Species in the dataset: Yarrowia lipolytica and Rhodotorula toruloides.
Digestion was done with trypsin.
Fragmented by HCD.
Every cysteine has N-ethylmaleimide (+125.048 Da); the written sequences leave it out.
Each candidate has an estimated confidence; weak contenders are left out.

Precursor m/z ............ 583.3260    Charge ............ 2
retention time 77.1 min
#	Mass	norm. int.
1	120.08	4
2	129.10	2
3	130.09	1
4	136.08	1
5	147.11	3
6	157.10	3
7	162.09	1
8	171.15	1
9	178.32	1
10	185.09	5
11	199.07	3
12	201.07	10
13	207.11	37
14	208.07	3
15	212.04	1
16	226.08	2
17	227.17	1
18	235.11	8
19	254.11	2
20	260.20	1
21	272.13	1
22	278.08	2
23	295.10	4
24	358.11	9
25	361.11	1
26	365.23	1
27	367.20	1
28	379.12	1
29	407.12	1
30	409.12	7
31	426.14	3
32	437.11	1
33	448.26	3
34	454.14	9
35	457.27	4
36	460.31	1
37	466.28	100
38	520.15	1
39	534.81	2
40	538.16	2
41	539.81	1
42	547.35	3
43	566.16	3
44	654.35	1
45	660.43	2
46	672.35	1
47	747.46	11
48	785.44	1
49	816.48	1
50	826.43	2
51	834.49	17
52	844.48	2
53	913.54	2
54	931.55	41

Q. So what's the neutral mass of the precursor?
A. By the relation M = (m/z − 1.00728) × 2, M is 1164.637 Da.

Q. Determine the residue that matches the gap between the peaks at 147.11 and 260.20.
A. Difference 113.09, in line with leucine or isoleucine (L/I) (residue mass 113.08).

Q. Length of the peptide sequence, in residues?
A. The peptide is 11 residues long.

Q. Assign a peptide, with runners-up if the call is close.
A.
#1 SFPSSLSSLLK (99%)

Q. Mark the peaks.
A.
  466.28 y9^2
  931.55 y9
  207.11 a2
  834.49 y8
  747.46 y7
  235.11 b2
  185.09 int(PS)
  457.27 y9-H2O^2
  120.08 imm F
  547.35 y5
  157.10 int(PS-CO)
  147.11 y1
  660.43 y6
  913.54 y9-H2O
  254.11 int(PSS-H2O)
  129.10 y1-H2O
  272.13 int(PSS)
  130.09 y1-NH3
  816.48 y8-H2O
  539.81 y10^2
  260.20 y2
  227.17 int(LL)
  365.23 y7-H2O^2
  460.31 y4

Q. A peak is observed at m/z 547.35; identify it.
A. m/z 547.35 is labelled y5, which refers to the last 5 residues (SSLLK), charge 1+.

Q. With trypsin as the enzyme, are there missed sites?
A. It has none.